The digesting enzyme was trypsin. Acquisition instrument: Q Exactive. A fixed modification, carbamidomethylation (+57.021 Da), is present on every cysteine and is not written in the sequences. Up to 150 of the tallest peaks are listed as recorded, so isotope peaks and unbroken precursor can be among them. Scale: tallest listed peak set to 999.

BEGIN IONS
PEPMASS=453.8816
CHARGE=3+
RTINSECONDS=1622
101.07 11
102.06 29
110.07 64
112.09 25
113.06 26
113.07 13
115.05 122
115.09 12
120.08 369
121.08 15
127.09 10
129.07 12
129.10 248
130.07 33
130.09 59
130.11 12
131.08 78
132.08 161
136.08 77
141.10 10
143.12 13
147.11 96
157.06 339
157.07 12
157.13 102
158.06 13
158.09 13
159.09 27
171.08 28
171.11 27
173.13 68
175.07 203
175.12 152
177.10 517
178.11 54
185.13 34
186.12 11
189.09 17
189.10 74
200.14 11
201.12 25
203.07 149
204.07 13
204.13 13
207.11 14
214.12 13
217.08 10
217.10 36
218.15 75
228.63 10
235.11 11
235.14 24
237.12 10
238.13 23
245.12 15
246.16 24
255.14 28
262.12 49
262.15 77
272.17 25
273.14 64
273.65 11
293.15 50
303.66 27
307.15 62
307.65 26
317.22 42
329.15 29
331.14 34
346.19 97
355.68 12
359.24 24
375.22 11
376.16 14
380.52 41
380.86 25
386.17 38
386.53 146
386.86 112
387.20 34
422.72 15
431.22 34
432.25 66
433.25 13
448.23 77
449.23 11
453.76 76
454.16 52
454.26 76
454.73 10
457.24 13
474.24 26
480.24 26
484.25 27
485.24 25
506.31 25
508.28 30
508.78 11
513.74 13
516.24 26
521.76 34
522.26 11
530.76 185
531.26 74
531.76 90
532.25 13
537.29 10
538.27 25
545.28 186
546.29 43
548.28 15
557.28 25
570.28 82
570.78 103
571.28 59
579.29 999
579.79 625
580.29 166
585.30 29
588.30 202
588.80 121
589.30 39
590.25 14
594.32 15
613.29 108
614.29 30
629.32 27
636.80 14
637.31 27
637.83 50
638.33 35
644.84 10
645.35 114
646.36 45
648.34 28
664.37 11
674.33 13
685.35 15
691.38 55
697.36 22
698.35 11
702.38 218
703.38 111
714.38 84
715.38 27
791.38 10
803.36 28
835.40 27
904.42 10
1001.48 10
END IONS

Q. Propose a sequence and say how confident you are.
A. SDPTREEPWSR
Chance of being right: 99%

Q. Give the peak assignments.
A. y9^2+ 579.29, y9^2+ iso1 579.79, a2 175.07, y4 545.28, y8^2+ 530.76, y9^2+ iso2 580.29, y1 175.12, b2 203.07, y9^3+ 386.53, y9^3+ iso1 386.86, internal PTREE 613.29, y9-H2O^2+ iso1 570.78, y9-H2O^2+ 570.28, y2 262.15, y3 448.23, y8^2+ iso1 531.26, y4^2+ 273.14, y4 iso1 546.29, y8-H2O^2+ 521.76, internal TRE 387.20, internal PTREE iso1 614.29, imm. E 102.06, y6 803.36, imm. W 159.09, internal PTRE 484.25, internal TREE 516.24, y7^2+ 480.24, imm. R-NH3 112.09, y2-NH3 245.12, y10^2+ 636.80, y5 674.33, b2 iso1 204.07, y1-NH3 158.09, y8-H2O^2+ iso1 522.26, y4^2+ iso1 273.65, y3 iso1 449.23